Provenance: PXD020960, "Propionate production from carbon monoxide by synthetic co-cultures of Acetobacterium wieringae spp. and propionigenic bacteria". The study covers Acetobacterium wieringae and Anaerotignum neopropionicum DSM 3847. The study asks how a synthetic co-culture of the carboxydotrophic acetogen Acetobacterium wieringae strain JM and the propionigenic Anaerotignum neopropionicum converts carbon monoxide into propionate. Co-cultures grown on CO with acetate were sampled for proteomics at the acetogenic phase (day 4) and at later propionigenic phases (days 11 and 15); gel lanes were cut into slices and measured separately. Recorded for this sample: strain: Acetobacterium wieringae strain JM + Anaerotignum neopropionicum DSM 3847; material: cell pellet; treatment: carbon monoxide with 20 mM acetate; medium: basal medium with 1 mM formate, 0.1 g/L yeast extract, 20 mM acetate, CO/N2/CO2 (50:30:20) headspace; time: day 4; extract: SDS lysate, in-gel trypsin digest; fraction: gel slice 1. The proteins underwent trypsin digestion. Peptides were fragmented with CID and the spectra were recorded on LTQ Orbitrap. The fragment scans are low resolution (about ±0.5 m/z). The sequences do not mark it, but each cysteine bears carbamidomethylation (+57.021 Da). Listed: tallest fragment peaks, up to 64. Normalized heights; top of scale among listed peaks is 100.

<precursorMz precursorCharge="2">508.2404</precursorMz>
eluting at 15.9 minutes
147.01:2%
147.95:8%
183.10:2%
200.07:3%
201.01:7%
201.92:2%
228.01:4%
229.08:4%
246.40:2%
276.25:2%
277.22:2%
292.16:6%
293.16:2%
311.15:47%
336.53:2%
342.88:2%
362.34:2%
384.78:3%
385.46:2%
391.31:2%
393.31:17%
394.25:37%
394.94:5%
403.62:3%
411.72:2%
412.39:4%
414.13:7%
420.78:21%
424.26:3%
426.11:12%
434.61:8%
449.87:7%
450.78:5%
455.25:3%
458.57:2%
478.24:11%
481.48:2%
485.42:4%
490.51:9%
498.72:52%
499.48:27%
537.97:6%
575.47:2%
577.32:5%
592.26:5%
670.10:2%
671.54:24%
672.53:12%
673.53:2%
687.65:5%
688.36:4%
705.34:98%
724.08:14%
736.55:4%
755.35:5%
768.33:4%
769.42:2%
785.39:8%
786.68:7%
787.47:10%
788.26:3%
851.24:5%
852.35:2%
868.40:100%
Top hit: YKGENIYE (very high, 99%)
Chemical formula: C46H66N10O16
Matched intensity: 42%
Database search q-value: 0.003
Protein match: Tryptophan synthase beta chain (trpB, A0ABY6H9N8)
Taxon: Acetobacterium wieringae
Neutral mass: 1014.466 Da
Labelled peaks:
147.95	y1
311.15	y2
424.26	y3
292.16	b2
478.24	b4
592.26	b5
705.34	b6
868.40	b7
688.36	b6-NH3